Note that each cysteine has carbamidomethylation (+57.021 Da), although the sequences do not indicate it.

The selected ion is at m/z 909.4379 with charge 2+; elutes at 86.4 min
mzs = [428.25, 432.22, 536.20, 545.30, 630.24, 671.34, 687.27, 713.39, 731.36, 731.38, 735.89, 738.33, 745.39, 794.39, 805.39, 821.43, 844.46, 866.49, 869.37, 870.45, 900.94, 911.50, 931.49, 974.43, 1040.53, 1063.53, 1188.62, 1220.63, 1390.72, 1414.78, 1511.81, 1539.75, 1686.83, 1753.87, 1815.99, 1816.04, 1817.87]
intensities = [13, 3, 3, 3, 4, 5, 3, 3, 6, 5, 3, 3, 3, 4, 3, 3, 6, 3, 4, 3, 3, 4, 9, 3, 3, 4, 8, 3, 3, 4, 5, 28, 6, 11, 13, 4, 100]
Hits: {"MFFGM(+15.99)GSLSLGELAGER": 0.98}
Modifications: oxidation on M5 | Formula: C79H124N20O25S2 | Precursor error: +6.8 ppm | Backbone bonds with an ion: 9 of 16 | Precursor neutral mass: 1816.861 Da | Residues whose order the peaks leave open: F3-M5, S7-L8, G11-E12, A14-R17
Assignments: 1817.87 (precursor), 1539.75 (y15), 931.49 (y9), 1188.62 (y12), 844.46 (y8), 731.36 (y7), 1686.83 (y16), 869.37 (b8-H2O), 630.24 (b5), 432.22 (y4), 974.43 (b9), 545.30 (y5), 687.27 (b6)

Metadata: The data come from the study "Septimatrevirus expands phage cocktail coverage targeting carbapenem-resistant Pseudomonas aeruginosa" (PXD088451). Protease: trypsin. Run on timsTOF HT.